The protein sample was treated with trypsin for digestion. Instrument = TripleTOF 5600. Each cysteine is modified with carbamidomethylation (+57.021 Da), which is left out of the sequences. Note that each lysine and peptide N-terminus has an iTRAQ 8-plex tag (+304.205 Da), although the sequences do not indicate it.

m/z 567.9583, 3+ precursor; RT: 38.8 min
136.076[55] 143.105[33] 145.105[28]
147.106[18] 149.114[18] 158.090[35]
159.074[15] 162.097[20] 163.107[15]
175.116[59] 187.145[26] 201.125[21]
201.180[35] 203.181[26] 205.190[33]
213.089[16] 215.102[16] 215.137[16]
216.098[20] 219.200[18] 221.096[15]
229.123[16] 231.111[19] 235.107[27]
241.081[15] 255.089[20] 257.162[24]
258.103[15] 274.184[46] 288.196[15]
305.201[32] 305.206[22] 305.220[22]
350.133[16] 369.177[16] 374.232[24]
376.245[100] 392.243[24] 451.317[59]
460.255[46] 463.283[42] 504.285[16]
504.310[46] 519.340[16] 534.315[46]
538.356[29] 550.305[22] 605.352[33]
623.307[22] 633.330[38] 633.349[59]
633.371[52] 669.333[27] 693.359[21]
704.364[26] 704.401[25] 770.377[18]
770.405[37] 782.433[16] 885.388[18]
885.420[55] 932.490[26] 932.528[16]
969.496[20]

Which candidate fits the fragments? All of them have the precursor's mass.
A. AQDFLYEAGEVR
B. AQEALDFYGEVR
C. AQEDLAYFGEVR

B: AQEALDFYGEVR. Matching the b and y ions to the spectrum gives 5 for A, 11 for B and 8 for C.

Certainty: very high, 99%
Matched peaks: 136.08 imm Y | 158.09 y1-NH3+ | 175.12 y1+ | 257.16 y2-NH3+ | 274.18 y2+ | 350.13 int(YGE) | 376.25 b1+ | 460.26 y4+ | 504.31 b2+ | 605.35 a3+ | 623.31 y5+ | 633.35 b3+ | 704.40 b4+ | 770.38 y6+ | 885.42 y7+ | 932.49 b6+